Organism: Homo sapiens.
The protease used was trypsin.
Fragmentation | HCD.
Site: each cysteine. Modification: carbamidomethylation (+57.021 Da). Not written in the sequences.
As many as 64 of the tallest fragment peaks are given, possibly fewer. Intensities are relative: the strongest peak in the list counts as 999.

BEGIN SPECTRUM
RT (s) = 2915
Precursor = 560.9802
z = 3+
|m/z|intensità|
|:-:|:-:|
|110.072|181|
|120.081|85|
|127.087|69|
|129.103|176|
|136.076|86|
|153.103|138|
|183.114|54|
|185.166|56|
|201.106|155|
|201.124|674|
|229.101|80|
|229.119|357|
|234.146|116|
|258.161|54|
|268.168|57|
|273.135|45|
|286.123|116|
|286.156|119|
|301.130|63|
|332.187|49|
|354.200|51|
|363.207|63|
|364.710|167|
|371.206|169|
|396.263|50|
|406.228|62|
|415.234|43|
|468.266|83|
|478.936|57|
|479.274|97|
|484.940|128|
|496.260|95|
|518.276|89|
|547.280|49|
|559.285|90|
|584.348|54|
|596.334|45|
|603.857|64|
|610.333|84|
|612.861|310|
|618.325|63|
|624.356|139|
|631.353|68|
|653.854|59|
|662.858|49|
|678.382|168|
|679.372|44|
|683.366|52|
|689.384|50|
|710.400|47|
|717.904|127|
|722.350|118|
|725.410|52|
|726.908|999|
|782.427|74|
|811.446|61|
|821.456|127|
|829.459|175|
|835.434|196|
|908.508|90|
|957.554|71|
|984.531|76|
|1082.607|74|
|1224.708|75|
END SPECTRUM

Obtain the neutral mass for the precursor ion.
1679.919 Da, calculated as (m/z − 1.00728) × 3.

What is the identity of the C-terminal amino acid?
Lysine (K)

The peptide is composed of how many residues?
15 amino acid residues.

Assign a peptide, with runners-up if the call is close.
- VEPMGPLKTPLFHSK (confident, 99%)

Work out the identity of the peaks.
y13(2+): 726.908
a2: 201.124
b2: 229.119
y11(2+): 612.861
b8-17: 835.434
imm. H: 110.072
y1-18: 129.103
y7: 829.459
y3: 371.206
y12(2+): 678.382
y6(2+): 364.710
int PM-28: 201.106
int PMGPLK: 624.356
y13(3+): 484.940
y13-18(2+): 717.904
y2: 234.146
int PMG: 286.123
int PMGPL: 496.260
y4: 518.276
imm. F: 120.081
int PM: 229.101
y11: 1224.708
y14-18(2+): 782.427
y8: 957.554
y5: 631.353
y11-18(2+): 603.857
y7-18(2+): 406.228
y7-18: 811.446
int GPL: 268.168
y10(2+): 584.348
int GPLK: 396.263
y6-18: 710.400
y7(2+): 415.234